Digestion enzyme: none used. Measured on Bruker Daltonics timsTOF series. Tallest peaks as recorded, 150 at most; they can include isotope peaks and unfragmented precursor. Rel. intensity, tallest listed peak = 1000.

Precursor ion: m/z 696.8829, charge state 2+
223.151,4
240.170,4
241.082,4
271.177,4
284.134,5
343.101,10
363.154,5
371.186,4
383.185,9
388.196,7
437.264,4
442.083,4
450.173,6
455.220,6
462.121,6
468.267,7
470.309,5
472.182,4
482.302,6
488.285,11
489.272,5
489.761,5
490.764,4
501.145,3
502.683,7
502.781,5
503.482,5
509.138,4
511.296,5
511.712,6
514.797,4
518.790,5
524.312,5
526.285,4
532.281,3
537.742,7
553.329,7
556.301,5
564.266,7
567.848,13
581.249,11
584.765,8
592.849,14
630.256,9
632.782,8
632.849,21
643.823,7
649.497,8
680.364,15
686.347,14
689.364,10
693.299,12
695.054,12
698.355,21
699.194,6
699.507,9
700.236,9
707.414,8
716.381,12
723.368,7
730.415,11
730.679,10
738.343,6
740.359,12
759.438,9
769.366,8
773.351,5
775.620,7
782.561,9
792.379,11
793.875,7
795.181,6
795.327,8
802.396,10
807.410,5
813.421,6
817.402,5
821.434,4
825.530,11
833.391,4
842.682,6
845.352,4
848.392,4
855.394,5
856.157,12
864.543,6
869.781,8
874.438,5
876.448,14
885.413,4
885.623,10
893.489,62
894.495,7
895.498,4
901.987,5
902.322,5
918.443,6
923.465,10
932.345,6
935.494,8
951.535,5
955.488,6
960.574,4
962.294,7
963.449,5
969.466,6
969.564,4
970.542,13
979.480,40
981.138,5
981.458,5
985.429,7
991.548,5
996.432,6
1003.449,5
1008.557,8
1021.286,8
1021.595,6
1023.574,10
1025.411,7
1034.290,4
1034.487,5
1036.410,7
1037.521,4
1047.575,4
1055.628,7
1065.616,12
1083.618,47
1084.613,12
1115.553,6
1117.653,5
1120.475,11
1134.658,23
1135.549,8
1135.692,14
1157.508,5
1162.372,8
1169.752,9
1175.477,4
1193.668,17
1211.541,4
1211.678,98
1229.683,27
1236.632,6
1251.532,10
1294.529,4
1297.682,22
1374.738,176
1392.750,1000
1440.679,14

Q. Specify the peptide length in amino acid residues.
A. Residues: 10.

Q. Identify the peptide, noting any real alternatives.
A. EELKWRKIQY
Chance of being right: 99%

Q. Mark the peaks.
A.
1392.75: precursor
1211.68: b9
893.49: y6
1083.62: b8
1134.66: y8
1193.67: b9-H2O
876.45: y6-NH3
686.35: b5
970.54: b7
567.85: y8 2+
1065.62: b8-H2O
1084.61: b8 13C
707.41: y5
894.50: y6 13C
1055.63: a8
1021.60: y7
511.30: y7 2+
1117.65: y8-NH3
502.78: y7-NH3 2+
241.08: b2-H2O
895.50: y6 13C2